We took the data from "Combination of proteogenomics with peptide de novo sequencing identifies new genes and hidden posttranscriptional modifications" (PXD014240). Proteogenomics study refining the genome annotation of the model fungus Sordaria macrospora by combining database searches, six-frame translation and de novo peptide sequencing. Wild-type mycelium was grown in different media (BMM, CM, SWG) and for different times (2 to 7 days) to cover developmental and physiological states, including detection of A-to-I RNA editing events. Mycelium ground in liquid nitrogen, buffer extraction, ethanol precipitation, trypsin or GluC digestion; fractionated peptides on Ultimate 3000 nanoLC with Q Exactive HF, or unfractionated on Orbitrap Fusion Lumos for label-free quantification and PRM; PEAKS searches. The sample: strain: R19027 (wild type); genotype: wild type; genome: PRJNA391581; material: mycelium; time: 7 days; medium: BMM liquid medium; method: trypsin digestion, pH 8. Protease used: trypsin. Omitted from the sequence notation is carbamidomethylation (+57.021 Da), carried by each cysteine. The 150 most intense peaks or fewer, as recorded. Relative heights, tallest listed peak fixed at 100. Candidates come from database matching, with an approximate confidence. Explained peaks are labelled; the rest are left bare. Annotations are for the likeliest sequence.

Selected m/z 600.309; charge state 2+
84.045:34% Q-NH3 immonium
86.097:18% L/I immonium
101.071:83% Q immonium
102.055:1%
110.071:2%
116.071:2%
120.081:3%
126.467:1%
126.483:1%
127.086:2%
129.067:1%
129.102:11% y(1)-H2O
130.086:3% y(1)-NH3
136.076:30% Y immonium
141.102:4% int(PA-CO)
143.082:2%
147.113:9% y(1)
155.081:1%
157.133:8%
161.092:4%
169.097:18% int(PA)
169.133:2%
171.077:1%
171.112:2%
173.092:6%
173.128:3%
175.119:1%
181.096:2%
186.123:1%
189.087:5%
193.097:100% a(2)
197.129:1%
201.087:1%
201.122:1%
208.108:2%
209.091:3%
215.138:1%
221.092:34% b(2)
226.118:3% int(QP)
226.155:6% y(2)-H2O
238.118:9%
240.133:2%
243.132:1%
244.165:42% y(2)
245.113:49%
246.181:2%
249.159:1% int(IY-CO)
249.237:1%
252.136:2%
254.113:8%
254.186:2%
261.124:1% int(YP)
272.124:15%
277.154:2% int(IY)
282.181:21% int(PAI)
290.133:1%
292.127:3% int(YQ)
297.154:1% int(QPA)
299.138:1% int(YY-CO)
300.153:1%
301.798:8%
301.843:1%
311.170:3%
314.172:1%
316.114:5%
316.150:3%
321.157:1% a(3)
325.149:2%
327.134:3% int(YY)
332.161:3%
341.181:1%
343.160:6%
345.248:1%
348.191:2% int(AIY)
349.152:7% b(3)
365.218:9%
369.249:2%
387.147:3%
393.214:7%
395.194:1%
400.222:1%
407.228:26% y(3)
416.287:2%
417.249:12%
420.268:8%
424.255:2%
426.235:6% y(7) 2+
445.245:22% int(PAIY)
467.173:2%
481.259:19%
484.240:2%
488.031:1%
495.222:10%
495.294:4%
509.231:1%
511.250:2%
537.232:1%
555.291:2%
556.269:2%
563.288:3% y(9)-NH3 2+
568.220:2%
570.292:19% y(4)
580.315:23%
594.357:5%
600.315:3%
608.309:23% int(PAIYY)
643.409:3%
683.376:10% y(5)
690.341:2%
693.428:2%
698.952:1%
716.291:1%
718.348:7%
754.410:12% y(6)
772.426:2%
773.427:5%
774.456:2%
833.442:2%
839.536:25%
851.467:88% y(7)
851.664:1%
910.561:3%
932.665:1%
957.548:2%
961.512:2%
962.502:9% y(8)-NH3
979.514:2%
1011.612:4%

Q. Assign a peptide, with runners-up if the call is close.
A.
  GYQPAIYYPK - high, 99%

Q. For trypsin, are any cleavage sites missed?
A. No.

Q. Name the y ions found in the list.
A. y1, y2, y3, y4, y5, y6 and y7.